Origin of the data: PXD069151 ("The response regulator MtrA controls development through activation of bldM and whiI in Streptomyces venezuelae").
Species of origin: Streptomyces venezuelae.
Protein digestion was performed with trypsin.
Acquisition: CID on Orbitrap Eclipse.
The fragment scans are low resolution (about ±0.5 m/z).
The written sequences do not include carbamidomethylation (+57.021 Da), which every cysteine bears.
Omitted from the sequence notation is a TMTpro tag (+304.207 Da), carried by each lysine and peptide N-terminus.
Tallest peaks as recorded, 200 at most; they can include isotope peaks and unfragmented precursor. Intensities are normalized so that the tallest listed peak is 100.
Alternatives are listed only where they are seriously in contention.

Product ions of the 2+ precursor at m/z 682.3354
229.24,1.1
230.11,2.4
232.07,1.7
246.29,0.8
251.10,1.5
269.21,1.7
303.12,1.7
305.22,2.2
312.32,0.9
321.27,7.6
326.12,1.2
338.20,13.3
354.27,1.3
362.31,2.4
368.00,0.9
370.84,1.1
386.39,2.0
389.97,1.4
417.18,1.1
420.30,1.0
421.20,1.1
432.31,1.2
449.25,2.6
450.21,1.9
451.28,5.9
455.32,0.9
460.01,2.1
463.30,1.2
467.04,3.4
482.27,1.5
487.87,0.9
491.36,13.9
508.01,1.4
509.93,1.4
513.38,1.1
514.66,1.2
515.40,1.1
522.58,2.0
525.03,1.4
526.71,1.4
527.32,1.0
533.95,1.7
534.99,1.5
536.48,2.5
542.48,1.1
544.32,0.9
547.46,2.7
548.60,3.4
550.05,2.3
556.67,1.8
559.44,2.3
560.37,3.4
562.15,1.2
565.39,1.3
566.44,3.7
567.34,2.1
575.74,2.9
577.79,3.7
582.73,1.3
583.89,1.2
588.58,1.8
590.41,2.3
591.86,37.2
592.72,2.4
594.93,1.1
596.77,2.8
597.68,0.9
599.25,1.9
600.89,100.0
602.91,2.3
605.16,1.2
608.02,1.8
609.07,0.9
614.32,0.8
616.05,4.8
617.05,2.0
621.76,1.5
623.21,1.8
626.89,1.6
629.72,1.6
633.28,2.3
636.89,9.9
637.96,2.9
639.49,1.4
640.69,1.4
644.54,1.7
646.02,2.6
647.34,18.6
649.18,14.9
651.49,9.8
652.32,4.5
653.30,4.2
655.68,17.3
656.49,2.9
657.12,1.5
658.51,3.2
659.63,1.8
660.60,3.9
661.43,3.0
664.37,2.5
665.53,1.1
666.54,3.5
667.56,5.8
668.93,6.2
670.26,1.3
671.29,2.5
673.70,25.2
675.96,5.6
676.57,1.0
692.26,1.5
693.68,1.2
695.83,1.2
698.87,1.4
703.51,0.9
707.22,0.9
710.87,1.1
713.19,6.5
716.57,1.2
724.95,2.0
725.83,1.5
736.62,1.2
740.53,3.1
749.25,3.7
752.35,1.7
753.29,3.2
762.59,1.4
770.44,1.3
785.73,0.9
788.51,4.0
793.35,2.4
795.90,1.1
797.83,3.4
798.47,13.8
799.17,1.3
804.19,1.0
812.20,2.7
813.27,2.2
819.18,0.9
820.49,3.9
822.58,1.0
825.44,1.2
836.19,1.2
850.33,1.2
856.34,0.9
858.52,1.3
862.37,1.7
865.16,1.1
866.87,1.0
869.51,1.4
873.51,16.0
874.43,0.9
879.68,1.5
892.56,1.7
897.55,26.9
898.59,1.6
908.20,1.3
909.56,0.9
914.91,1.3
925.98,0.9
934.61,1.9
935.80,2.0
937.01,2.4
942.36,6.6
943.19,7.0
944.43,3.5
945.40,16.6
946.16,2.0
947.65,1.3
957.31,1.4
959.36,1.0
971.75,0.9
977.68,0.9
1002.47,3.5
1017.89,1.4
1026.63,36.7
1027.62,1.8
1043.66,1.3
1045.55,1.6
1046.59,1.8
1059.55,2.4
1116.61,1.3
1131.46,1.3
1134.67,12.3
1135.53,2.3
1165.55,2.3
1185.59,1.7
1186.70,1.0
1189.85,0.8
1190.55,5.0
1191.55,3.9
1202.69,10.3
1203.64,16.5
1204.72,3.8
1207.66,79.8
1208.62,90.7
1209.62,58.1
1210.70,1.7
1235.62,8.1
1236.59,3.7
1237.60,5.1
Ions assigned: 321.27 [y2-NH3], 338.20 [y2], 362.31 [b1], 491.36 [b2], 566.44 [y4], 591.86 [b7++], 651.49 [b3], 652.32 [b3 13C], 673.70 [p-H2O++], 798.47 [b4], 873.51 [y6], 874.43 [y6 13C], 897.55 [b5], 898.59 [b5 13C], 1002.47 [y7], 1026.63 [b6], 1027.62 [b6 13C], 1165.55 [b7-NH3]
Possible identities: {"GECFVERY": 0.99}
Modifications: only the fixed ones
Calculated monoisotopic mass: 1362.6563 Da
Error: -0.0 ppm
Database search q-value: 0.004
Termini: one end was not made by the enzyme
Residues whose order the peaks leave open: none